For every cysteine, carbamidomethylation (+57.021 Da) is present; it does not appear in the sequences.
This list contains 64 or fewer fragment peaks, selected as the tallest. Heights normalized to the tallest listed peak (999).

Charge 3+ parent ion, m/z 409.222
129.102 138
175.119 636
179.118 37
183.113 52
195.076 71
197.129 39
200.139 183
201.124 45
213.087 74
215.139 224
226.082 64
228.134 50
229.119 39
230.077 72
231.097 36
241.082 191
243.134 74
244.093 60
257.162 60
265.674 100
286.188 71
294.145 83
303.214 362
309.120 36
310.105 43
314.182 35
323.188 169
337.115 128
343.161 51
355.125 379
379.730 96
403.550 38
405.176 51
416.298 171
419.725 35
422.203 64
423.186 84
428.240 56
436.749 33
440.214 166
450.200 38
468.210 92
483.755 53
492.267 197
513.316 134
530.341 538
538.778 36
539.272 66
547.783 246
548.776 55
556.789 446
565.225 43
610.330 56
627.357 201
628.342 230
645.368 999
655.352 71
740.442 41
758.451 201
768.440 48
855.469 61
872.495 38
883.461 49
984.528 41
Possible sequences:
  LEE[Dehydrated]NIDNIKR	fairly high
Modified residues: dehydration on E3 | Share of listed intensity explained: 85% | Organism: Homo sapiens | Precursor neutral mass: 1224.644 Da | Residues the ladder does not order: none
What each peak is:
y1+: 175.12
y3-NH3++: 200.14
internal ID-CO: 201.12
internal EE[Dehydrated]-CO: 213.09
a2+: 215.14
internal E[Dehydrated]N: 226.08
internal NI: 228.13
internal ID: 229.12
internal DN: 230.08
internal EE[Dehydrated]: 241.08
b2+: 243.13
y4-NH3++: 257.16
y4++: 265.67
y2-NH3+: 286.19
y2+: 303.21
y5-H2O++: 314.18
y5++: 323.19
internal EE[Dehydrated]N-H2O: 337.12
internal NID: 343.16
internal EE[Dehydrated]N: 355.13
y6++: 379.73
parent-NH3+++: 403.55
y3+: 416.30
y7-NH3++: 428.24
y7++: 436.75
a4+: 440.21
b4-H2O+: 450.20
b4+: 468.21
y8-NH3++: 483.76
y8++: 492.27
y4-NH3+: 513.32
y4+: 530.34
y9-H2O++: 547.78
y9++: 556.79
y5-H2O+: 627.36
y5-NH3+: 628.34
y5+: 645.37
y6-H2O+: 740.44
y6+: 758.45
y7-NH3+: 855.47
y7+: 872.50

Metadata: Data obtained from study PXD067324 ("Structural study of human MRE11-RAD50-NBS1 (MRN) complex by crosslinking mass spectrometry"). Material from Homo sapiens was analysed. Crosslinking mass spectrometry of purified recombinant human MRE11-RAD50-NBS1 (MRN) complex bound to DNA in the presence of ATM, to support cryo-EM structural models of DNA end sensing. One crosslinked gel sample was injected twice with two stepped collision energy settings. MRN (Expi293F) with 80 bp dsDNA, ATP and ATM crosslinked with BS3, SDS-PAGE, in-gel trypsin digestion, C18 StageTips; EASY-nLC 1200 55 cm C18 column, Orbitrap Exploris 480 DDA top10, stepped HCD; xiSEARCH crosslink search. Recorded for this sample: material: purified recombinant MRN complex with ATM and DNA; strain: Expi293F (expression host); treatment: BS3 crosslinking with 80 bp dsDNA, ATP and ATM; extract: in-gel trypsin digest. The enzyme used for digestion was trypsin. Spectra from Orbitrap Exploris 480. Fragment m/z values are singly charged equivalents where a charge could be assigned, and as recorded otherwise.